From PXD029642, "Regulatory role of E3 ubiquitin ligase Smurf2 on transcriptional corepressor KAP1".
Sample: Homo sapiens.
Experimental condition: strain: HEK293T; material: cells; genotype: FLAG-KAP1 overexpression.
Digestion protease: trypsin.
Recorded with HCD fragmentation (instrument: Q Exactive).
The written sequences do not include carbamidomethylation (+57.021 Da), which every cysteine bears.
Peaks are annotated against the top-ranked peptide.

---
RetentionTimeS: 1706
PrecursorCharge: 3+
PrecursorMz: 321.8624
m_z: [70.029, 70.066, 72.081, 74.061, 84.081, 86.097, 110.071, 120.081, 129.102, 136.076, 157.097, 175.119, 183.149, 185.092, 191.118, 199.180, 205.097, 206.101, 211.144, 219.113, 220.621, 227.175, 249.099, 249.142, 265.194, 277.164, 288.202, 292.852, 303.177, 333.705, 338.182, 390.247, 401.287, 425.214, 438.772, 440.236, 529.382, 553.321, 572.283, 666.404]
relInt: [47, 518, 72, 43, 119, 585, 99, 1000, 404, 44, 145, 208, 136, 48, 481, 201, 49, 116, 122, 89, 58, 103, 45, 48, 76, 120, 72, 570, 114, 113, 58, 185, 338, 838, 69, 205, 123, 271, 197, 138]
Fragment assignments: immonium P 70.066, immonium L/I 86.097, immonium H 110.071, a2 157.097, y1 175.119, b2 185.092, y3^2 220.621, y4^2 277.164, y7^3 292.852, y2 303.177, y5^2 333.705, y6^2 390.247, y7^2 438.772, y3 440.236, y4 553.321, y5 666.404
ID: SPLIIHQR
Conf.: confident, 99%
Matched intensity: 42% | Bonds covered: 7 of 7 | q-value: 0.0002 | Precursor neutral mass: 962.565 Da